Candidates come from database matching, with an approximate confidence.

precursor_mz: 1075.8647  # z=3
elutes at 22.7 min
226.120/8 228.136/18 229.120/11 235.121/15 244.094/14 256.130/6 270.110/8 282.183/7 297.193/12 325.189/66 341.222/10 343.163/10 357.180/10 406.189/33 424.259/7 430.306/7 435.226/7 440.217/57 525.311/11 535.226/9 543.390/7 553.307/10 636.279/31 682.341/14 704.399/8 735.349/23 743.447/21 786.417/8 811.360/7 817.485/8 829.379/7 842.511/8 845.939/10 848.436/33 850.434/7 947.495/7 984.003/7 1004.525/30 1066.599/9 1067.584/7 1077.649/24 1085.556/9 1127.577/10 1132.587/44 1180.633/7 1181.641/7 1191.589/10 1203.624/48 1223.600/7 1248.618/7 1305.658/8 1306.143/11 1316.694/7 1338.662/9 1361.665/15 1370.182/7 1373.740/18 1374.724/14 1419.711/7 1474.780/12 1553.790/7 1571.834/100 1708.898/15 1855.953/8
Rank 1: AGVPVQDIEM(+15.99)WQFHPTGIAGAGVLVTEGC(+57.02)R(+14.02)
Certainty: 0.80
Other candidates: AGVPVQDIEM(+15.99)WQFHPTGIAGAGVLVTE(+14.02)GC(+57.02)R [0.10]
Observed mass: 3224.572 Da
Peaks accounted for, assuming the first:
226.120/8[none] 228.136/18[b3+] 229.120/11[DI internal] 235.121/15[HP internal] 244.094/14[QD internal] 256.130/6[PTG internal] 270.110/8[none] 282.183/7[none] 297.193/12[a4+] 325.189/66[b4+] 341.222/10[AGVL internal] 343.163/10[VQD internal] 357.180/10[QDI internal] 406.189/33[y3+] 424.259/7[b5+] 430.306/7[none] 435.226/7[none] 440.217/57[PVQD internal] 525.311/11[none] 535.226/9[none] 543.390/7[none] 553.307/10[none] 636.279/31[y5+] 682.341/14[PVQDIE internal] 704.399/8[none] 735.349/23[y6+] 743.447/21[none] 786.417/8[y16++] 811.360/7[none] 817.485/8[none] 829.379/7[none] 842.511/8[none] 845.939/10[y17-H2O++] 848.436/33[y7+] 850.434/7[none] 947.495/7[y8+] 984.003/7[y19-NH3++] 1004.525/30[y9+] 1066.599/9[none] 1067.584/7[none] 1077.649/24[none] 1085.556/9[y20++] 1127.577/10[none] 1132.587/44[y11+] 1180.633/7[none] 1181.641/7[none] 1191.589/10[y22-CH4SO++] 1203.624/48[y12+] 1223.600/7[y22++] 1248.618/7[none] 1305.658/8[none] 1306.143/11[none] 1316.694/7[none] 1338.662/9[none] 1361.665/15[none] 1370.182/7[none] 1373.740/18[y14+] 1374.724/14[none] 1419.711/7[none] 1474.780/12[y15+] 1553.790/7[none] 1571.834/100[y16+] 1708.898/15[y17+] 1855.953/8[y18+]

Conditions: Proteins were proteolysed with trypsin. How were the spectra acquired? On Q Exactive, using HCD.